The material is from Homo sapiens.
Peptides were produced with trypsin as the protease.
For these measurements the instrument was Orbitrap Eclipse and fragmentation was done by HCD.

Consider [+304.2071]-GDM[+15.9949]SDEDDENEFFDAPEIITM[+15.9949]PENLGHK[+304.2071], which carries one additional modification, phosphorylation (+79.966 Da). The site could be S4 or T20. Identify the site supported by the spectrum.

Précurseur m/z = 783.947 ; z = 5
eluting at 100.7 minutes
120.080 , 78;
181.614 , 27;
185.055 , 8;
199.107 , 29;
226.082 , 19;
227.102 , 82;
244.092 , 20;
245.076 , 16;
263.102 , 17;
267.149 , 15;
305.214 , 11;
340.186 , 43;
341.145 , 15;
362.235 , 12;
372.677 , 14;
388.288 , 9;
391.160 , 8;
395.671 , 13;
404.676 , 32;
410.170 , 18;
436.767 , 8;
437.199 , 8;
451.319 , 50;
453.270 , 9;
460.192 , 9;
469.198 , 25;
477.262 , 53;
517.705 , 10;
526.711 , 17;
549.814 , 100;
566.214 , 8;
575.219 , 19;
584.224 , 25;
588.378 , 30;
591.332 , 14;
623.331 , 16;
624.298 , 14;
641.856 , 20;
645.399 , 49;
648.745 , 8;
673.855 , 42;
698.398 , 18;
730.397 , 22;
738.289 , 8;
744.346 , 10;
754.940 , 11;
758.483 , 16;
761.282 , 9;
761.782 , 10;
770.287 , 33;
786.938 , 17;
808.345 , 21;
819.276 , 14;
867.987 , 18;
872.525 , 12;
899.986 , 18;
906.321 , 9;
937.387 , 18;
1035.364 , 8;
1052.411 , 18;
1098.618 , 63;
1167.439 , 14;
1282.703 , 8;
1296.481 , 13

y9++ at 673.855, y10++ at 730.397 and y13++ at 899.986 can be matched with the modification on S4, but not with it on T20. S4 carries the modification: [+304.2071]-GDM[+15.9949]S[+79.9663]DEDDENEFFDAPEIITM[+15.9949]PENLGHK[+304.2071].

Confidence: 99%
Fragment annotation: 120.080 is imm. F; 199.107 is internal PE-CO; 226.082 is internal EN-H2O; 227.102 is internal PE; 244.092 is internal EN; 245.076 is internal DE; 263.102 is internal FD; 305.214 is intact tag; 340.186 is internal PEI; 341.145 is internal PEN; 362.235 is b1; 391.160 is internal NEF; 410.170 is internal FFD; 436.767 is y5++; 451.319 is y1; 453.270 is internal PEII; 477.262 is b2; 549.814 is y7++; 588.378 is y2; 591.332 is y8-CH4SO++; 623.331 is y8++; 624.298 is b3; 641.856 is y9-CH4SO++; 645.399 is y3; 673.855 is y9++; 698.398 is y10-CH4SO++; 730.397 is y10++; 754.940 is y11-CH4SO++; 758.483 is y4; 786.938 is y11++; 808.345 is b5-H3PO4; 867.987 is y13-CH4SO++; 872.525 is y5; 899.986 is y13++; 906.321 is b5; 937.387 is b6-H3PO4; 1035.364 is b6; 1052.411 is b7-H3PO4; 1098.618 is y7; 1167.439 is b8-H3PO4; 1282.703 is y9-CH4SO; 1296.481 is b9-H3PO4